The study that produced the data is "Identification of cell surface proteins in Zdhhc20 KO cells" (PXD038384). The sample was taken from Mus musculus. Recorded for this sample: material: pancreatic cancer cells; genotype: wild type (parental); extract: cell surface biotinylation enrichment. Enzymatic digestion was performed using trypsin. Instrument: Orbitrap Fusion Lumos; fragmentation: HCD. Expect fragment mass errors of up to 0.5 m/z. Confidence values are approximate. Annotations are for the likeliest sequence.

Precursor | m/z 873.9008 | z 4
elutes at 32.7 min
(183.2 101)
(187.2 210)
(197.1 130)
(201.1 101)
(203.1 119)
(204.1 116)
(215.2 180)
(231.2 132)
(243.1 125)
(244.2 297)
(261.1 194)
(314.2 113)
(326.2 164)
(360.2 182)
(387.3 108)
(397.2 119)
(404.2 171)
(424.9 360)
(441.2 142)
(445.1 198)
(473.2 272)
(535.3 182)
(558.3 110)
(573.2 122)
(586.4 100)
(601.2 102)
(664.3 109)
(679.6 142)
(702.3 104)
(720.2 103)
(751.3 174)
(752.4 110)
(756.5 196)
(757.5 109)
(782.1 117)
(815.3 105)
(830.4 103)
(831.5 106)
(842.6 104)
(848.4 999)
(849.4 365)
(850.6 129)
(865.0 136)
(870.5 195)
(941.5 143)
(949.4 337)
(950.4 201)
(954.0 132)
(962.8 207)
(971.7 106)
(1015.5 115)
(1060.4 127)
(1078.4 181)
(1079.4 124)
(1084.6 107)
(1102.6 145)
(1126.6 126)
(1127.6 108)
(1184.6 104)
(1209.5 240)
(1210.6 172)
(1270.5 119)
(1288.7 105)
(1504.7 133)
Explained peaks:
y3: 404.2
y4: 535.3
y5: 664.3
y6: 751.3
y7: 848.4
y7++: 424.9
y8: 949.4
y9: 1078.4
y10: 1209.5
b2: 215.2
b4: 473.2
b5: 586.4
b17++: 971.7
y7-H2O: 830.4
b2-H2O: 197.1
b3-H2O: 326.2
a2: 187.2
a5: 558.3
a9: 1015.5
b14++ or b7: 815.3
y6 isotope: 752.4
y7 isotope: 849.4
y8 isotope: 950.4
y9 isotope: 1079.4
y10 isotope: 1210.6
Best match: LTEELQTVENGYHDNPTLEVMETPSEMQEK isolated at M+1
Probability correct: 0.60
Competing matches: LTEELQTVEN[Deamidated]GYHDNPTLEVMETPSEMQEK - 0.20; LTEELQTVENGYHDN[Deamidated]PTLEVMETPSEMQEK - 0.05
Source protein: Podocalyxin (Podxl, Q9R0M4) | Position in protein: 441-470 | Observed mass: 3491.574 Da (M+1 peak)